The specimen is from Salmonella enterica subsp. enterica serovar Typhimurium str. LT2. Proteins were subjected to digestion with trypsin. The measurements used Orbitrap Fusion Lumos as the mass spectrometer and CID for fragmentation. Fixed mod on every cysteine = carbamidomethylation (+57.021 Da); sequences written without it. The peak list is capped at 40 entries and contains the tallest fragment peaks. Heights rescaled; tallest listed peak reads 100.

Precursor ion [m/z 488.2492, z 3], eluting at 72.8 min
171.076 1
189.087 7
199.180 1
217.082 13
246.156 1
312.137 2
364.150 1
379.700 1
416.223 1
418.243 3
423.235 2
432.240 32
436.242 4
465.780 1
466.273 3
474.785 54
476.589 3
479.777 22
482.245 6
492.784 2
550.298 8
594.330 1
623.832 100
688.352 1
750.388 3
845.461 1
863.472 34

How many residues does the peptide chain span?
The peptide has 12 residues.

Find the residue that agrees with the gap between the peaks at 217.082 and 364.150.
That is a gap of 147.068, so it matches phenylalanine (F) (residue mass 147.068).

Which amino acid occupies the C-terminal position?
Arginine, i.e. R.

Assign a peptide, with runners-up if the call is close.
SEFDLIDHFIAR (near certain)

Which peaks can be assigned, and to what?
189.087 a(2) | 217.082 b(2) | 246.156 y(2) | 364.150 b(3) | 379.700 y(6)++ | 416.223 y(10)+++ | 436.242 y(7)++ | 482.245 prec-H2O+++ | 492.784 y(8)++ | 550.298 y(9)++ | 623.832 y(10)++ | 688.352 y(11)++